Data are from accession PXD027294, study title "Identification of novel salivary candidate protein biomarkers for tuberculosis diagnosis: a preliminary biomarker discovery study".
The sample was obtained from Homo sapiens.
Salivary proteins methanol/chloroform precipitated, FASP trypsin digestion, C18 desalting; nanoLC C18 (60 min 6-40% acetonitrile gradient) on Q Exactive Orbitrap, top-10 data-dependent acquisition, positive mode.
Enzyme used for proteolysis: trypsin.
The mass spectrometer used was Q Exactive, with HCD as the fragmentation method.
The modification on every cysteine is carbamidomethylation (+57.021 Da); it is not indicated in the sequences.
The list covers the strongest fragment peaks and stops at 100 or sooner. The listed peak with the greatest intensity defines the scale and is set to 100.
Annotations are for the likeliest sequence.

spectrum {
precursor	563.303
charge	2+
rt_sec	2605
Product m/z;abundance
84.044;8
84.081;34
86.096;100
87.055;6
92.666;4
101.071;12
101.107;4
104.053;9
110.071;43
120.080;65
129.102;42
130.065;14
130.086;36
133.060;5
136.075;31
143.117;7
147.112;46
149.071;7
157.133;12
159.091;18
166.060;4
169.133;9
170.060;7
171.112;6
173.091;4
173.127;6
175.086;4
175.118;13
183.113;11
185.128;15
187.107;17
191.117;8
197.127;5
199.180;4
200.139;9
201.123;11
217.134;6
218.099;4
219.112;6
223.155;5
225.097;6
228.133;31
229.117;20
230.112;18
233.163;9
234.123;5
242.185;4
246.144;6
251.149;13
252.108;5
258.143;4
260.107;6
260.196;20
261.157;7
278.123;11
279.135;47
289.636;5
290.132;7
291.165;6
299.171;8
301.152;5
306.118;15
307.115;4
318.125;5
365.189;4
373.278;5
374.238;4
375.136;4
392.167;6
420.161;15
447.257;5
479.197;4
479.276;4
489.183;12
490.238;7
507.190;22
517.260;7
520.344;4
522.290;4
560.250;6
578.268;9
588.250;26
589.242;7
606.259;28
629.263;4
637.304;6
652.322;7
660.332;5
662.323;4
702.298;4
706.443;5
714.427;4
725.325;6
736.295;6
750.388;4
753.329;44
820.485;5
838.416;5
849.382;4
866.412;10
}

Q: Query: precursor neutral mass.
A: 1124.591 Da, where the mass equals 2 times (m/z − 1.00728).

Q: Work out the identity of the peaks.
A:
y1: 147.11
y2: 260.20
y3: 373.28
y4: 520.34
y6: 706.44
y7: 820.49
y8++: 479.28
b3: 306.12
b4: 420.16
b5: 507.19
b6: 606.26
b7: 753.33
b8: 866.41
y1-H2O: 129.10
y1-NH3: 130.09
y2-H2O: 242.19
b5-H2O: 489.18
b6-H2O: 588.25
b7-NH3: 736.30
b8-NH3: 849.38
a1: 84.04
a3: 278.12
a4: 392.17
a5: 479.20
a6: 578.27
a8: 838.42
SV internal: 187.11
FL-CO internal: 233.16
HN internal: 252.11
FL internal: 261.16
NSV internal: 301.15
SVFL internal: 447.26
immonium K-NH3: 84.08
immonium L/I: 86.10
immonium N: 87.06
immonium Q: 101.07
immonium K: 101.11
immonium H: 110.07
immonium F: 120.08

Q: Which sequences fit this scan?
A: [Gln->pyro-Glu]-QGHNSVFLIK (0.90)

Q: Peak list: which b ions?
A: b3, b4, b5, b6, b7 and b8.

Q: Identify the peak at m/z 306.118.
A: The annotation at m/z 306.118 is b3, which stands for the first 3 residues (QGH), charge 1+.